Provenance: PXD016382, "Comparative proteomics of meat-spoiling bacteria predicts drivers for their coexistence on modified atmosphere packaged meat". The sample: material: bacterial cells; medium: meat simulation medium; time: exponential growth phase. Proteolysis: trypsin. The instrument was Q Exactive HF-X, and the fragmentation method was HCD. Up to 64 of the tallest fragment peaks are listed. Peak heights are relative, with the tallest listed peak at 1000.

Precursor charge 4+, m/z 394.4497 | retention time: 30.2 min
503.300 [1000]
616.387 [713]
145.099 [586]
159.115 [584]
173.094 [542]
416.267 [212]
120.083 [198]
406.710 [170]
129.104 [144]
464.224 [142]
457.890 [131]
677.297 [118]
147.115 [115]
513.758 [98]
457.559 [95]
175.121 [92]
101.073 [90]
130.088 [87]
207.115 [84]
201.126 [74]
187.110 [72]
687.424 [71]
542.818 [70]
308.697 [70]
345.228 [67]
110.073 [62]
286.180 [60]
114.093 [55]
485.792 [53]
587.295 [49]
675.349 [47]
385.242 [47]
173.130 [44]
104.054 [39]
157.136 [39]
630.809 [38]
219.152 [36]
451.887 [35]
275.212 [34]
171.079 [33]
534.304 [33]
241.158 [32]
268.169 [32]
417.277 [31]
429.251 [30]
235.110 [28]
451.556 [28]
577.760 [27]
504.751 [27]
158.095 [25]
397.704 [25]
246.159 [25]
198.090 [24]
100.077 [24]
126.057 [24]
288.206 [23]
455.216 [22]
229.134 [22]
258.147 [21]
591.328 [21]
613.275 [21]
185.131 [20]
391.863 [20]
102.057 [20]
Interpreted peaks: 147.115 [y(1)]; 675.349 [y(6)]; 406.710 [y(7) 2+]; 464.224 [y(8) 2+]; 513.758 [y(9) 2+]; 587.295 [y(10) 2+]; 391.863 [y(10) 3+]; 630.809 [y(11) 2+]; 187.110 [b(2)]; 129.104 [y(1)-H2O]; 130.088 [y(1)-NH3]; 201.126 [y(2)-NH3]; 258.147 [y(3)-NH3]; 397.704 [y(7)-H2O 2+]; 455.216 [y(8)-H2O 2+]; 504.751 [y(9)-H2O 2+]; 159.115 [a(2)]; 101.073 [imm. Q]; 102.057 [imm. E]; 110.073 [imm. H]; 120.083 [imm. F]
Best hit: SVQSFVDHDREGAK [near certain]
Elemental formula: C66H103N21O24 | Calculated mass: 1573.7485 Da | Backbone bonds with an ion: 8 of 13 | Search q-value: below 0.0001 | Measured neutral mass: 1573.770 Da | Order taken from the database: S1-V2, D9-A13
Probably mixed in: TAISAVAR (2+, m/z 394.74): 173.094 [b(2)]; 175.121 [y(1)]; 246.159 [y(2)]; 286.180 [b(3)]; 345.228 [y(3)]; 416.267 [y(4)]; 503.300 [y(5)]; 616.387 [y(6)]; 687.424 [y(7)]